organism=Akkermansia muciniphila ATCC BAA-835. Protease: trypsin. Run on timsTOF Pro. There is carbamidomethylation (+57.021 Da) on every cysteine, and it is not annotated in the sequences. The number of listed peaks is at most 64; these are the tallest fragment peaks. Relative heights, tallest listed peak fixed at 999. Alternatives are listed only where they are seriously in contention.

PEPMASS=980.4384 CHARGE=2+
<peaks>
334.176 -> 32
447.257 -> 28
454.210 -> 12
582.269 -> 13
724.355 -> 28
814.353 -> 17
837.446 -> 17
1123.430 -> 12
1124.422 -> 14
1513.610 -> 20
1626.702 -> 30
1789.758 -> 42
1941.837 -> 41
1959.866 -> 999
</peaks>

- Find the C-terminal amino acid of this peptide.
  Lysine (K).

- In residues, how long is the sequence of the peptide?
  The peptide is 15 residues long.

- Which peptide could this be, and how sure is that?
  AVYIYNICDHEQCFK
Probability: 0.99

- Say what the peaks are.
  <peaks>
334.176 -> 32 [b3]
447.257 -> 28 [b4]
454.210 -> 12 [y3]
582.269 -> 13 [y4]
724.355 -> 28 [b6]
814.353 -> 17 [unknown]
837.446 -> 17 [b7]
1123.430 -> 12 [y8]
1124.422 -> 14 [unknown]
1513.610 -> 20 [y11]
1626.702 -> 30 [y12]
1789.758 -> 42 [y13]
1941.837 -> 41 [unknown]
1959.866 -> 999 [precursor]
</peaks>

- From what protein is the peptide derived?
  Saccharopine dehydrogenase (Amuc_0148, B2ULU8), residues 323 to 337.

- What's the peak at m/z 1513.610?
  The peak at m/z 1513.610 is assigned to y11, which represents the last 11 residues (YNICDHEQCFK), charge 1+.

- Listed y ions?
  y3, y4, y8, y11, y12 and y13.

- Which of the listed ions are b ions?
  b3, b4, b6 and b7.